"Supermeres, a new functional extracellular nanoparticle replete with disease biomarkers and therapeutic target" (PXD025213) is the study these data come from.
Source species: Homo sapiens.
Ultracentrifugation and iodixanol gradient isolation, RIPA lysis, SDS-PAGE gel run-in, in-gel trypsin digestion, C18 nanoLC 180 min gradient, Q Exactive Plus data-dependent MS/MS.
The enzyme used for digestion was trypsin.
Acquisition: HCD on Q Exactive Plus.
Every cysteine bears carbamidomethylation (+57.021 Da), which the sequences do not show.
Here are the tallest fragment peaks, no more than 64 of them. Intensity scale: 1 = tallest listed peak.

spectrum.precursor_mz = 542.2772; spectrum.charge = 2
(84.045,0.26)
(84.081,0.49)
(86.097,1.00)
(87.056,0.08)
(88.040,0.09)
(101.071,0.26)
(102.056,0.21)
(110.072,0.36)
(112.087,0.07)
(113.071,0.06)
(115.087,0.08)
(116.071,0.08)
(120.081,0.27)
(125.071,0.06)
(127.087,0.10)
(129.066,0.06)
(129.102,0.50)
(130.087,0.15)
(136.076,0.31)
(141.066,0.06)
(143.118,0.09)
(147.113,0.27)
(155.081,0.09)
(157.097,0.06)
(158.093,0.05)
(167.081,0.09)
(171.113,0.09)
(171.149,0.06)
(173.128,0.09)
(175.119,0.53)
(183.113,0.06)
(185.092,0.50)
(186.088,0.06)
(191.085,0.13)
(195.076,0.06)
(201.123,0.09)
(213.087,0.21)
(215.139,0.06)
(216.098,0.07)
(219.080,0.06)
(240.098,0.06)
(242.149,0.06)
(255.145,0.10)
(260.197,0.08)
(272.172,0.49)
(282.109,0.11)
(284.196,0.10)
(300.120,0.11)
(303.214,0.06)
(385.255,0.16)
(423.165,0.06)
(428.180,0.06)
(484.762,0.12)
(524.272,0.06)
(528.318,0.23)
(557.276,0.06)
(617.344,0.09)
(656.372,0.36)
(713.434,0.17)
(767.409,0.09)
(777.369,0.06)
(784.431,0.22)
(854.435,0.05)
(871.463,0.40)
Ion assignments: 86.10 L/I immonium; 175.12 y1; 185.09 a2; 272.17 y2; 871.46 y7; 656.37 y5; 84.05 Q-NH3 immonium; 101.07 Q immonium; 528.32 y4; 784.43 y6; 213.09 b2; 385.26 y3; 484.76 y8(2+); 300.12 b3; 282.11 b3-H2O; 255.15 y2-NH3; 767.41 y6-NH3; 88.04 a1; 216.10 int. SQ; 112.09 R-NH3 immonium; 195.08 b2-H2O; 428.18 b4; 854.44 y7-NH3; 158.09 y1-NH3
Likeliest peptide: DPSQQE[Methyl]LPR
Estimated confidence: 90%
Modified residues: methylation on E6 | Chemical formula: C45H74N14O17 | Precursor error: +3.9 ppm | Bonds covered: 8 of 8 | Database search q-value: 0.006 | Protein match: Fatty acid synthase (FASN, P49327) | Organism: Homo sapiens | Observed mass: 1082.540 Da | Order not fixed by the main ion series: none